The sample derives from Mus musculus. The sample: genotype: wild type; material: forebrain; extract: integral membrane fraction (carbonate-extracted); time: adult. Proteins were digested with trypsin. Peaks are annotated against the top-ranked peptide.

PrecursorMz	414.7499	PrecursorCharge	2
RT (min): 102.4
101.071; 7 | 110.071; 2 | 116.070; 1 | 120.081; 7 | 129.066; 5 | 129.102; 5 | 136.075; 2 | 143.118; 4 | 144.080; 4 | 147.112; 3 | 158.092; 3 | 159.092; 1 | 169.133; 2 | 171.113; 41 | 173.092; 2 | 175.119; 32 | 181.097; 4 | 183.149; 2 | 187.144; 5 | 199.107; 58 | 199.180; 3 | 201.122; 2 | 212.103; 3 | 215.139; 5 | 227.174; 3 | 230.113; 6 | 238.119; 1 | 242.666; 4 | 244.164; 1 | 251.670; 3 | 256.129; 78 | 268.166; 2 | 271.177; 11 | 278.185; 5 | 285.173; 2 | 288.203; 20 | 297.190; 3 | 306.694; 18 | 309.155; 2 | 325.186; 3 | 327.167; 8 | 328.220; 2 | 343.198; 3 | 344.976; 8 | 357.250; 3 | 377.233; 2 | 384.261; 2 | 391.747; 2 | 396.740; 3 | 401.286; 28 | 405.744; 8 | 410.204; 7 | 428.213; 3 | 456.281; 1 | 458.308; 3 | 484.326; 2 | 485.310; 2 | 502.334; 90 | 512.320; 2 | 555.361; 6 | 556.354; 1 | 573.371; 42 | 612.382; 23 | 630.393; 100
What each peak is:
- 630.393: y6
- 502.334: y4
- 256.129: b3
- 199.107: b2
- 573.371: y5
- 171.113: a2
- 175.119: y1
- 401.286: y3
- 612.382: y6-H2O
- 288.203: y2
- 306.694: y6-H2O 2+
- 271.177: y2-NH3
- 405.744: precursor-H2O 2+
- 327.167: b4
- 101.071: internal-GA-CO
- 410.204: b5-H2O
- 555.361: y5-H2O
- 230.113: internal-GAT
- 215.139: internal-TL
- 278.185: y5-H2O 2+
- 187.144: internal-TL-CO
- 129.066: internal-GA
- 181.097: b2-H2O
- 242.666: y4-H2O 2+
- 212.103: internal-GAT-H2O
- 158.092: y1-NH3
- 251.670: y4 2+
- 343.198: internal-LGAT
- 199.180: internal-LL-CO
- 428.213: b5
- 227.174: internal-LL
- 485.310: y4-NH3
- 173.092: internal-AT
- 384.261: y3-NH3
- 484.326: y4-H2O
- 328.220: internal-TLL
- 309.155: b4-H2O
- 238.119: b3-H2O
Peptide matches:
  (+27.99)-GLGATLLR (90%)
Molecular formula: C36H65N11O11
Bonds covered: 6 of 7
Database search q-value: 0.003
Residues whose order the peaks leave open: G1-L2